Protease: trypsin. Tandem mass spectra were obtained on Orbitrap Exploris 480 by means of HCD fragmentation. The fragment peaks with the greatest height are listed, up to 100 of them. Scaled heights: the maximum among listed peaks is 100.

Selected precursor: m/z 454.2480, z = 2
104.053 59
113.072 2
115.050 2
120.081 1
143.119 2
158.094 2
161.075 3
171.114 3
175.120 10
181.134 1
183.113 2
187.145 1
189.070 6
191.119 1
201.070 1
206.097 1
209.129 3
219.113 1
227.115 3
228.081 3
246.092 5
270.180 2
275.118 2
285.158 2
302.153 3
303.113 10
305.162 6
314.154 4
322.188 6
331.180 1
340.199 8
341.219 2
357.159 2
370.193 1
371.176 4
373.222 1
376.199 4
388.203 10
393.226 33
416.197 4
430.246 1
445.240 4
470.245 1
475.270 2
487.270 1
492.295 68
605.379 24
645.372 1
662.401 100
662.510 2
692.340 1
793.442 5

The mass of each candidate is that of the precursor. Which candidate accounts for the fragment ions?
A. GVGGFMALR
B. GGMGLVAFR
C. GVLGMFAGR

Answer: B
Looking at matched b and y ions, we get 2 for A, 11 for B and 3 for C.

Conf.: 99%
Fragment assignments: [(104.053, "immonium M"), (115.050, "b(2)"), (120.081, "immonium F"), (143.119, "GL-CO internal"), (158.094, "y(1)-NH3"), (161.075, "GM-CO internal"), (171.114, "GL internal"), (175.120, "y(1)"), (189.070, "GM internal"), (191.119, "AF-CO internal"), (219.113, "AF internal"), (228.081, "b(3)-H2O"), (246.092, "b(3)"), (270.180, "GLV internal"), (275.118, "a(4)"), (302.153, "MGL internal"), (303.113, "b(4)"), (305.162, "y(2)-NH3"), (322.188, "y(2)"), (341.219, "GLVA internal"), (376.199, "y(3)-NH3"), (388.203, "a(5)"), (393.226, "y(3)"), (416.197, "b(5)"), (445.240, "precursor-H2O++"), (475.270, "y(4)-NH3"), (492.295, "y(4)"), (605.379, "y(5)"), (645.372, "y(6)-NH3"), (662.401, "y(6)"), (793.442, "y(7)")]